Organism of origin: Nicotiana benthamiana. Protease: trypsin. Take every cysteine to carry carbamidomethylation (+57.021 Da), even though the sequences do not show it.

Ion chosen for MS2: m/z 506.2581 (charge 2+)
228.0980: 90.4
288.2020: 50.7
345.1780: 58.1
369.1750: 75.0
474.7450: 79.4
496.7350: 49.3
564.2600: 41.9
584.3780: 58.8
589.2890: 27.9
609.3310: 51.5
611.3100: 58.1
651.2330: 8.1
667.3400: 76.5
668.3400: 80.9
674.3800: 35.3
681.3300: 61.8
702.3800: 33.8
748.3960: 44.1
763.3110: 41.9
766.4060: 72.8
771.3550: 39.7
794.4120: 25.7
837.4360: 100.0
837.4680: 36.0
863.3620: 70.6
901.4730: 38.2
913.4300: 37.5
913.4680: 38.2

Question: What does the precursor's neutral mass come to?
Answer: A neutral mass of 1010.502 Da follows from (m/z − 1.00728) × 2.

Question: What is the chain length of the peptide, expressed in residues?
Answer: 9 amino acid residues.

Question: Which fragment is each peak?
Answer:
y2+	288.2020
y5+	667.3400
y6+	766.4060
y7+	837.4360
b4+	345.1780
y6-H2O+	748.3960
b3-H2O+	228.0980

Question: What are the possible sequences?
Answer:
  SSAVESYLR - 99%